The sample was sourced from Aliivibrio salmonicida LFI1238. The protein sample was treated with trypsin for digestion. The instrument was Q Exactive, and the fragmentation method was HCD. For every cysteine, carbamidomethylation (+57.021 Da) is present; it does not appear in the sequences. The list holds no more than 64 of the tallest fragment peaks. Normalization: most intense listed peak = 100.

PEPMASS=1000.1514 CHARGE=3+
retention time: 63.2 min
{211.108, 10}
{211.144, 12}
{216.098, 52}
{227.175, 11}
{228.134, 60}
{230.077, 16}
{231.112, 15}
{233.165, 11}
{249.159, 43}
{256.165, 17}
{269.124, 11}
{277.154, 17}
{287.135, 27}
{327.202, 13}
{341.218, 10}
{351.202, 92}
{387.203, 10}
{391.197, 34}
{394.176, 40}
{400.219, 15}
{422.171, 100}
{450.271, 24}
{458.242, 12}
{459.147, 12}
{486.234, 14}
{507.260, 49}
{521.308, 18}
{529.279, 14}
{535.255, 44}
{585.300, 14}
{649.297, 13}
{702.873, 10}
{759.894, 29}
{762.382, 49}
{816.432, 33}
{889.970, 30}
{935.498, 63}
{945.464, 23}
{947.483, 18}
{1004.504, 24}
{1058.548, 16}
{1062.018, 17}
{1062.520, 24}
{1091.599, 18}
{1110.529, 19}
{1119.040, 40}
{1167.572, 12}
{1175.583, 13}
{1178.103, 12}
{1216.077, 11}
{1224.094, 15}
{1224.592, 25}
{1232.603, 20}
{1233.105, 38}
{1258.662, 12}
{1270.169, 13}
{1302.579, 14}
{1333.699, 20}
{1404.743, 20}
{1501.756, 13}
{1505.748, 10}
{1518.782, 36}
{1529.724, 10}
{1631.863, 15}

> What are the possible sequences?
(-17.03)-QFYINLNDNDFLNANQRPPGYAVFGK
ID confidence: 99%

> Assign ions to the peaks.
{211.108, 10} [?]
{211.144, 12} [?]
{216.098, 52} [?]
{227.175, 11} [?]
{228.134, 60} [IN internal]
{230.077, 16} [ND internal]
{231.112, 15} [a(2)]
{233.165, 11} [?]
{249.159, 43} [YI-CO internal]
{256.165, 17} [?]
{269.124, 11} [?]
{277.154, 17} [YI internal]
{287.135, 27} [?]
{327.202, 13} [?]
{341.218, 10} [INL internal]
{351.202, 92} [y(3)]
{387.203, 10} [?]
{391.197, 34} [YIN internal]
{394.176, 40} [a(3)]
{400.219, 15} [?]
{422.171, 100} [b(3)]
{450.271, 24} [y(4)]
{458.242, 12} [?]
{459.147, 12} [NDND internal]
{486.234, 14} [PPGYA internal]
{507.260, 49} [a(4)]
{521.308, 18} [y(5)]
{529.279, 14} [?]
{535.255, 44} [b(4)]
{585.300, 14} [PPGYAV internal]
{649.297, 13} [b(5)]
{702.873, 10} [y(13)++]
{759.894, 29} [y(14)++]
{762.382, 49} [b(6)]
{816.432, 33} [y(15)++]
{889.970, 30} [y(16)++]
{935.498, 63} [y(9)]
{945.464, 23} [?]
{947.483, 18} [y(17)++]
{1004.504, 24} [y(18)++]
{1058.548, 16} [?]
{1062.018, 17} [y(19)++]
{1062.520, 24} [y(19)++ 13C]
{1091.599, 18} [y(10)]
{1110.529, 19} [y(20)-NH3++]
{1119.040, 40} [y(20)++]
{1167.572, 12} [?]
{1175.583, 13} [y(21)++]
{1178.103, 12} [?]
{1216.077, 11} [?]
{1224.094, 15} [y(22)-NH3++]
{1224.592, 25} [y(22)-NH3++ 13C]
{1232.603, 20} [y(22)++]
{1233.105, 38} [y(22)++ 13C]
{1258.662, 12} [?]
{1270.169, 13} [?]
{1302.579, 14} [?]
{1333.699, 20} [y(12)]
{1404.743, 20} [y(13)]
{1501.756, 13} [y(14)-NH3]
{1505.748, 10} [?]
{1518.782, 36} [y(14)]
{1529.724, 10} [?]
{1631.863, 15} [y(15)]

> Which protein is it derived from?
Peptidyl-prolyl cis-trans isomerase (rotA, B6EIB9), residues 120 to 145.

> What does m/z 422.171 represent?
Assignment for m/z 422.171: b(3), i.e. the first 3 residues (QFY), charge 1+.

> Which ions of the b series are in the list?
b3, b4, b5 and b6.

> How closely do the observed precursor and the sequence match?
Theoretical m/z 1000.1543; mass error -2.9 ppm.